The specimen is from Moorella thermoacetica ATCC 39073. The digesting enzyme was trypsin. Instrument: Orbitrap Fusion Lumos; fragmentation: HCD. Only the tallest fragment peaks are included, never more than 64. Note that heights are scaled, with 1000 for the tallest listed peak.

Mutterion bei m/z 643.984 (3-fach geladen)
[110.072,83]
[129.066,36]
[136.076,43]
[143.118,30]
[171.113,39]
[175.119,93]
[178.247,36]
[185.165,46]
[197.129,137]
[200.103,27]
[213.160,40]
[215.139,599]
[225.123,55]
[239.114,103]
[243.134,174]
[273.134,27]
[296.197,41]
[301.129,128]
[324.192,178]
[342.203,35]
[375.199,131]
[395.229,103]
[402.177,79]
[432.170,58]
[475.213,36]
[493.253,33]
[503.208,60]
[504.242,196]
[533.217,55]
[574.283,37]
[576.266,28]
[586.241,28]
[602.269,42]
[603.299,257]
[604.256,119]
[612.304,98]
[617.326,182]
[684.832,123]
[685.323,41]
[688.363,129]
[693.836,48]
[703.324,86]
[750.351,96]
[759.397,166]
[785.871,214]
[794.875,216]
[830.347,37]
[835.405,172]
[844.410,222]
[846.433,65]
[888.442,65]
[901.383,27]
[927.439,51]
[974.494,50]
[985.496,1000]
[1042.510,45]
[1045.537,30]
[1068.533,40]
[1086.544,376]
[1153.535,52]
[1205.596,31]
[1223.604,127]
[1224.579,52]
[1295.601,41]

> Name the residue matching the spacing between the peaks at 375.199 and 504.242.
Difference 129.043, in line with glutamate (E) (residue mass 129.043).

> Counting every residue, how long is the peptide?
17 amino acid residues.

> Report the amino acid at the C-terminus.
That is arginine (R).

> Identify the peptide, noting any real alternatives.
EIVAMYHTPEAALEAER
Confidence in the match: secure, 99%

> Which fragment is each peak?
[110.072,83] [Imm-H]
[129.066,36] [unassigned]
[136.076,43] [Imm-Y]
[143.118,30] [internal VA-CO]
[171.113,39] [internal VA]
[175.119,93] [y1]
[178.247,36] [unassigned]
[185.165,46] [internal IV-CO]
[197.129,137] [unassigned]
[200.103,27] [unassigned]
[213.160,40] [internal IV]
[215.139,599] [a2]
[225.123,55] [b2-H2O]
[239.114,103] [internal HT]
[243.134,174] [b2]
[273.134,27] [internal YH-CO]
[296.197,41] [unassigned]
[301.129,128] [internal YH]
[324.192,178] [b3-H2O]
[342.203,35] [b3]
[375.199,131] [y3]
[395.229,103] [b4-H2O]
[402.177,79] [internal YHT]
[432.170,58] [internal MYH]
[475.213,36] [unassigned]
[493.253,33] [y9²⁺]
[503.208,60] [internal AMYH]
[504.242,196] [y4]
[533.217,55] [internal MYHT]
[574.283,37] [unassigned]
[576.266,28] [unassigned]
[586.241,28] [unassigned]
[602.269,42] [unassigned]
[603.299,257] [y11-H2O²⁺]
[604.256,119] [unassigned]
[612.304,98] [y11²⁺]
[617.326,182] [y5]
[684.832,123] [y12-H2O²⁺]
[685.323,41] [y12-NH3²⁺]
[688.363,129] [y6]
[693.836,48] [y12²⁺]
[703.324,86] [unassigned]
[750.351,96] [y13-H2O²⁺]
[759.397,166] [y7]
[785.871,214] [y14-H2O²⁺]
[794.875,216] [y14²⁺]
[830.347,37] [unassigned]
[835.405,172] [y15-H2O²⁺]
[844.410,222] [b7]
[846.433,65] [unassigned]
[888.442,65] [y8]
[901.383,27] [unassigned]
[927.439,51] [b8-H2O]
[974.494,50] [unassigned]
[985.496,1000] [y9]
[1042.510,45] [b9]
[1045.537,30] [unassigned]
[1068.533,40] [y10-H2O]
[1086.544,376] [y10]
[1153.535,52] [b10-H2O]
[1205.596,31] [y11-H2O]
[1223.604,127] [y11]
[1224.579,52] [b11-H2O]
[1295.601,41] [b12-H2O]

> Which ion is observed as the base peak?
Ion: y9. m/z: 985.496. Corresponds to the last 9 residues (PEAALEAER), charge 1+.

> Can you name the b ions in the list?
b2, b3, b7 and b9.

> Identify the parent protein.
Tyrosine--tRNA ligase (tyrS, Q2RHS8), residues 310 to 326; number of other genes with the same peptide: 1.